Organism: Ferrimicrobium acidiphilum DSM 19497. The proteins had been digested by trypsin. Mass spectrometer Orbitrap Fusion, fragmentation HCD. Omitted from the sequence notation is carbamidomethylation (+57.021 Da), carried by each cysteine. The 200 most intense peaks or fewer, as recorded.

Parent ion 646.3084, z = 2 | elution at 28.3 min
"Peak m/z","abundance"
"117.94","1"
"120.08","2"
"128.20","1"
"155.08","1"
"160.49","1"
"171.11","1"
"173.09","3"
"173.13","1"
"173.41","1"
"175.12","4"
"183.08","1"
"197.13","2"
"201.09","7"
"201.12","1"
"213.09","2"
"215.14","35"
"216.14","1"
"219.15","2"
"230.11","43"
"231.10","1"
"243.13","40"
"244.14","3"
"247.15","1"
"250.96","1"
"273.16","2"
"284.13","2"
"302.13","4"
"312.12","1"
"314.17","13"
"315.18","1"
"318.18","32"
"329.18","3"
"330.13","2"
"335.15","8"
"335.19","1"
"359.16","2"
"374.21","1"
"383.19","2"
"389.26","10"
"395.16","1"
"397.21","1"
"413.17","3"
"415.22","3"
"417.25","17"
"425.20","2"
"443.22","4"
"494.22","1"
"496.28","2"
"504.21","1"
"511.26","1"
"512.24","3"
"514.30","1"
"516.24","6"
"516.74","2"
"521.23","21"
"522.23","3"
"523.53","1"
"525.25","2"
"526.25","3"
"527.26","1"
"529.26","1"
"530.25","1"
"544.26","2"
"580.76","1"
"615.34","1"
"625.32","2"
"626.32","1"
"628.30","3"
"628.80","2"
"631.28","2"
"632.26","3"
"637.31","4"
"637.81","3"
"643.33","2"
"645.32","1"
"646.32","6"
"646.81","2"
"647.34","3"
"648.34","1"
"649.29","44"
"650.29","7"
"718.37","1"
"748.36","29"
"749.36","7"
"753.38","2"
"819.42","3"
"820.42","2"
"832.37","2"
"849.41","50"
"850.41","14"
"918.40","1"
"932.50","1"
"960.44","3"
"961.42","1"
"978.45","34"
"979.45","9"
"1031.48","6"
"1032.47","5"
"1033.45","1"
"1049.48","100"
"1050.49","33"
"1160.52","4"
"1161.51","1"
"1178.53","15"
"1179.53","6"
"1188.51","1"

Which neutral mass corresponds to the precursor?
1290.602 Da, obtained as 2 × (m/z − 1.00728).

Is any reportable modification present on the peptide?
No, none.

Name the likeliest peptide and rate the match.
#1 LEAETVQWCR: almost certain, 99%

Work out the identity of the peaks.
EA-CO internal 173.09 | TV-CO internal 173.13 | y1 175.12 | EA-H2O internal 183.08 | EA internal 201.09 | TV internal 201.12 | ET-H2O internal 213.09 | a2 215.14 | a2 isotope 216.14 | ET internal 231.10 | b2 243.13 | b2 isotope 244.14 | AET-H2O internal 284.13 | AET internal 302.13 | EAE-H2O internal 312.12 | b3 314.17 | b3 isotope 315.18 | TVQ internal 329.18 | EAE internal 330.13 | y2 335.15 | a4 415.22 | y6²⁺ 425.20 | b4 443.22 | y8-H2O²⁺ 516.24 | y8-H2O²⁺ isotope 516.74 | y3 521.23 | y3 isotope 522.23 | y8²⁺ 525.25 | b5-H2O 526.25 | b5-H2O isotope 527.26 | b5 544.26 | y9-H2O²⁺ 580.76 | a6 615.34 | b6-H2O 625.32 | y4-H2O 631.28 | y4-NH3 632.26 | p-H2O²⁺ 637.31 | p-H2O²⁺ isotope 637.81 | b6 643.33 | y4 649.29 | y4 isotope 650.29 | y5 748.36 | y5 isotope 749.36 | b7-H2O 753.38 | y6-NH3 832.37 | y6 849.41 | y6 isotope 850.41 | y7-H2O 960.44 | y7-NH3 961.42 | y7 978.45 | y7 isotope 979.45 | y8-H2O 1031.48 | y8-H2O isotope 1032.47 | y8 1049.48 | y8 isotope 1050.49 | y9-H2O 1160.52 | y9-NH3 1161.51 | y9 1178.53 | y9 isotope 1179.53

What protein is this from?
1,4-dihydroxy-2-naphthoyl-CoA synthase (menB1, A0A0D8FU93), residues 203 to 212.

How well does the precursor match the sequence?
Compared with the calculated m/z (646.3086), the error amounts to -0.3 ppm.

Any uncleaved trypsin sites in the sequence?
Zero missed sites.